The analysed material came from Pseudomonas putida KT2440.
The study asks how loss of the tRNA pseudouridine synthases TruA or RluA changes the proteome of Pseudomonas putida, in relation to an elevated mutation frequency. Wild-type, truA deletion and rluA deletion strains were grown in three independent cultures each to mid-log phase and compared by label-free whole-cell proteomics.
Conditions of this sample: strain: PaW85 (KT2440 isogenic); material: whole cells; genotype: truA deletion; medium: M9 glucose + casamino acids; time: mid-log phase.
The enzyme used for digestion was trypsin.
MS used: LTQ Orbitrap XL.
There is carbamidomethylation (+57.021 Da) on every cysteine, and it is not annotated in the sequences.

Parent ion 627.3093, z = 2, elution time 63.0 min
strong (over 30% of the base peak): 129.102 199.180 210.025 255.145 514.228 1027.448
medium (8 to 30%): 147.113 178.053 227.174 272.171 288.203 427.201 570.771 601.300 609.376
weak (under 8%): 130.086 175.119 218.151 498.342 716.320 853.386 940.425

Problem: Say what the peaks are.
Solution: y1-H2O (129.102), y1-NH3 (130.086), y1 (147.113), a2 (199.180), y2 (218.151), b2 (227.174), y7²⁺ (427.201), y9²⁺ (514.228), y10²⁺ (570.771), y5 (601.300), y6 (716.320), y7 (853.386), y8 (940.425), y9 (1027.448)

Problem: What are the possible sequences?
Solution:
1. LISSHDYGYAK [very strong, 99%]

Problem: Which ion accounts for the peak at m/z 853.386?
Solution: m/z 853.386 = y7; the last 7 residues (HDYGYAK), charge 1+.

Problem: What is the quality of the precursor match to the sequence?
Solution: Computed m/z 627.3117, giving -3.8 ppm error.

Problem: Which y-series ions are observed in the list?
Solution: y1, y2, y5, y6, y7, y8, y9 and y10.